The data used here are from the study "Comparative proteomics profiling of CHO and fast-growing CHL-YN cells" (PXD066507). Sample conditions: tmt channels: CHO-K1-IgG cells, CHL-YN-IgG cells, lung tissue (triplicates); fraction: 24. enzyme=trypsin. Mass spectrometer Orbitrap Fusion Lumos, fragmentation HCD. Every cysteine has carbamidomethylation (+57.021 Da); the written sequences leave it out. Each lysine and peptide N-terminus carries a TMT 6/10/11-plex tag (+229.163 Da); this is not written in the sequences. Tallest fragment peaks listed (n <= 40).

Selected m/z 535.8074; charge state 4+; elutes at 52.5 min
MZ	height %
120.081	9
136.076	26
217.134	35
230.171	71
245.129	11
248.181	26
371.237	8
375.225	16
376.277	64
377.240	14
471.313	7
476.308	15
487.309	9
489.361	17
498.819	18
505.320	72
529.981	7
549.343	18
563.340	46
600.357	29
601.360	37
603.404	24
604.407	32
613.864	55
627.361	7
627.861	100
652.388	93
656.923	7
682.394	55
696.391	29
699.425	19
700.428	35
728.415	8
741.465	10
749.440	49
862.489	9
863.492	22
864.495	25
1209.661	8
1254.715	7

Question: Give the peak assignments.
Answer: 376.277 is y1 | 505.320 is y2 | 652.388 is y3 | 749.440 is y4 | 375.225 is y4++ | 377.240 is b1 | 476.308 is b2 | 498.819 is b4++ | 563.340 is b5++ | 1254.715 is b6 | 627.861 is b6++ | 696.391 is b7++ | 487.309 is y2-H2O | 217.134 is PF-CO internal | 245.129 is PF internal | 120.081 is imm(F) | 136.076 is imm(Y) | 230.171 is intact tag

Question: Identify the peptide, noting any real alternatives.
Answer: FVYKEEHPFEK (prob. 0.99)
Probably co-isolated: IGAEVYHNLK/3 at m/z 534.65, with 471.313 is b3 | 489.361 is y2 | 600.357 is b4 | 603.404 is y3 | 699.425 is b5 | 862.489 is b6